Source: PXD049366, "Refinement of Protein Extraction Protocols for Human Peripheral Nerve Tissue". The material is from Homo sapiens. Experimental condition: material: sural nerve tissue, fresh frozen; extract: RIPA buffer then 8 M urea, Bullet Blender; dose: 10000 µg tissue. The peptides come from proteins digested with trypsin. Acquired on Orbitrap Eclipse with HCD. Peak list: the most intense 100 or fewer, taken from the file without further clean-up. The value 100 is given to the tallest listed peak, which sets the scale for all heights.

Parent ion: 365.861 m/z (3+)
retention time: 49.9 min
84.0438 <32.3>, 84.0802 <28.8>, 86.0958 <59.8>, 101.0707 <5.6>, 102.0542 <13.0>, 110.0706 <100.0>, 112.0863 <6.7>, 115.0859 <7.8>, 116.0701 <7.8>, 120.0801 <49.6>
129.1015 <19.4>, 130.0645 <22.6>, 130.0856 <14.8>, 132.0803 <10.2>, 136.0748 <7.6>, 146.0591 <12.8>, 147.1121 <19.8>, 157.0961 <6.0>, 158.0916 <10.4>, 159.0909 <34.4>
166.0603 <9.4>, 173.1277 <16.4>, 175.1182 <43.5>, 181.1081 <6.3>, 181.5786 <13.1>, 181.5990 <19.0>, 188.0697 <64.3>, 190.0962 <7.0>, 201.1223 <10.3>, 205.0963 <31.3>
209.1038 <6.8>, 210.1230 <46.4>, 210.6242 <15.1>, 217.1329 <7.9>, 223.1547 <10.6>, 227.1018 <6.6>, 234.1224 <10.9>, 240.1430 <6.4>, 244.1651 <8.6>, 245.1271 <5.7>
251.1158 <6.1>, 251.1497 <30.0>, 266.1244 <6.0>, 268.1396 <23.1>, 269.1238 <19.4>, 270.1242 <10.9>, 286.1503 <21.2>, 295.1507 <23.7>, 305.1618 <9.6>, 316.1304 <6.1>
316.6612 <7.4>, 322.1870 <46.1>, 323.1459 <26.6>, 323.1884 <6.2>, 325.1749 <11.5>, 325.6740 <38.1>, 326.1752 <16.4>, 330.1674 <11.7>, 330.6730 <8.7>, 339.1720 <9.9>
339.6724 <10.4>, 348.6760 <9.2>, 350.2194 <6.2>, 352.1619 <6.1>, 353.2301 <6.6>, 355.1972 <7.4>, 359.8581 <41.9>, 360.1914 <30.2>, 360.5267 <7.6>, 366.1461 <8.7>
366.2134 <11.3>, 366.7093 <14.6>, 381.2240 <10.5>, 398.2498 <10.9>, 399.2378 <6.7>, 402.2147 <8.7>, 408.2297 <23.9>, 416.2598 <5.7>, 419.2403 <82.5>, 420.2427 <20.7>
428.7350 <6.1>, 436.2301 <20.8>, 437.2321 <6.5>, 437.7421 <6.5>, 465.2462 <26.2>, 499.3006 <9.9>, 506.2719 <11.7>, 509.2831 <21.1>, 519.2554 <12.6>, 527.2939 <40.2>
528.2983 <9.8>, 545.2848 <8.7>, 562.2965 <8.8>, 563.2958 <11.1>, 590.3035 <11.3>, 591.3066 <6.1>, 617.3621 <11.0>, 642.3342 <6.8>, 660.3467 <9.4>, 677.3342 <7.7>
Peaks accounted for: y1 = 175.12, y2 = 322.19, y3 = 419.24, y3^2 = 210.12, y4 = 506.27, y5 = 563.30, y6 = 660.35, y6^2 = 330.67, b4 = 323.15, b5 = 436.23, b7 = 590.30, b8 = 677.33, b8^2 = 339.17, y2-NH3 = 305.16, y3-NH3 = 402.21, y4-NH3^2 = 245.13, y5-H2O = 545.28, y6-H2O = 642.33, b8-H2O^2 = 330.17, a3 = 158.09, a4 = 295.15, prec-H2O^3 = 359.86, AH-CO internal = 181.11, AH internal = 209.10, HI-CO internal = 223.15, HI internal = 251.15, GAH internal = 266.12, IPGS internal = 355.20, imm L/I = 86.10, imm H = 110.07, imm R-NH3 = 112.09, imm F = 120.08, y3^2 iso1 = 210.62, y2 iso1 = 323.19, prec-H2O^3 iso1 = 360.19, prec-H2O^3 iso2 = 360.53, y3 iso1 = 420.24, b5 iso1 = 437.23, b7 iso1 = 591.31
Top hit: GGAHIPGSPFR (99%)
Mods: none
Formula: C49H74N16O13
Calculated mass: 1094.5621 Da
Intensity explained: 48%
Bond coverage: 7 of 10
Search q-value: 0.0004
Protein's organism: Homo sapiens
Residues the ladder does not order: G1-H4